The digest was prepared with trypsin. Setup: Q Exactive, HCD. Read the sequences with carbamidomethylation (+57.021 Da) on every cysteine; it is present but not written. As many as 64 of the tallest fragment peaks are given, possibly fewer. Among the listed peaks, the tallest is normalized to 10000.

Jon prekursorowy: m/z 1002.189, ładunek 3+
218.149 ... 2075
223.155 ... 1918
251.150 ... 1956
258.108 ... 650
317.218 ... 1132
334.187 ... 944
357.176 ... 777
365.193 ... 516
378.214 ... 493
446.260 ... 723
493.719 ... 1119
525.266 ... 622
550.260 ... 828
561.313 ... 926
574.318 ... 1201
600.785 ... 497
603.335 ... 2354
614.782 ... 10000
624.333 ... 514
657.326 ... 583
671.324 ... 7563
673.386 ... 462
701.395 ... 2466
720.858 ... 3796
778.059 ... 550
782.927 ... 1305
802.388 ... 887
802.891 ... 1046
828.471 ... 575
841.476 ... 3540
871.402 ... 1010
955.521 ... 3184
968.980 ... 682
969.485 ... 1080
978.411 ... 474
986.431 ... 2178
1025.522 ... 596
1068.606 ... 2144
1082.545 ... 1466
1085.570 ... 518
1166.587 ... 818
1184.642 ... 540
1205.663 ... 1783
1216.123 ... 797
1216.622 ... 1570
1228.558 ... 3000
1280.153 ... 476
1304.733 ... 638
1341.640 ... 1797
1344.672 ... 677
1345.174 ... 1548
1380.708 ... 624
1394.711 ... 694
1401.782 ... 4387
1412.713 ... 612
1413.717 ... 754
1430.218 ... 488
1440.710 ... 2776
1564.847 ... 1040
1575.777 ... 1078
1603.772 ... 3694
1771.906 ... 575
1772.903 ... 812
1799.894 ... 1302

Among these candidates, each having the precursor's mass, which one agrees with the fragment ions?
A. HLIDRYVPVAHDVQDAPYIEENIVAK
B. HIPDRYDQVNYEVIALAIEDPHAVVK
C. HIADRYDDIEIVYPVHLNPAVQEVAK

Select C (HIADRYDDIEIVYPVHLNPAVQEVAK).

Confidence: 99%
Matched peaks:
m/z 218.149: y2
m/z 223.155: a2
m/z 251.150: b2
m/z 258.108: internal QE
m/z 317.218: y3
m/z 334.187: internal PVH
m/z 357.176: internal VQE
m/z 365.193: internal HLN
m/z 446.260: y4
m/z 493.719: b8 2+
m/z 525.266: internal PAVQE
m/z 550.260: b9 2+
m/z 561.313: internal PVHLN
m/z 574.318: y5
m/z 603.335: y11 2+
m/z 614.782: b10 2+
m/z 624.333: internal PAVQEV
m/z 671.324: b11 2+
m/z 673.386: y6
m/z 701.395: y13 2+
m/z 720.858: b12 2+
m/z 782.927: y14 2+
m/z 802.388: b13 2+
m/z 802.891: b13 2+ isotope
m/z 841.476: y8
m/z 871.402: b7
m/z 955.521: y9
m/z 968.980: b16 2+
m/z 969.485: b16 2+ isotope
m/z 986.431: b8
m/z 1025.522: b17 2+
m/z 1068.606: y10
m/z 1082.545: b18 2+
m/z 1166.587: b20 2+
m/z 1205.663: y11
m/z 1216.123: b21 2+
m/z 1216.622: b21 2+ isotope
m/z 1228.558: b10
m/z 1280.153: b22 2+
m/z 1304.733: y12
m/z 1341.640: b11
m/z 1344.672: b23 2+
m/z 1345.174: b23 2+ isotope
m/z 1401.782: y13
m/z 1412.713: a12
m/z 1413.717: a12 isotope
m/z 1440.710: b12
m/z 1564.847: y14
m/z 1575.777: a13
m/z 1603.772: b13
m/z 1771.906: a15
m/z 1772.903: a15 isotope
m/z 1799.894: b15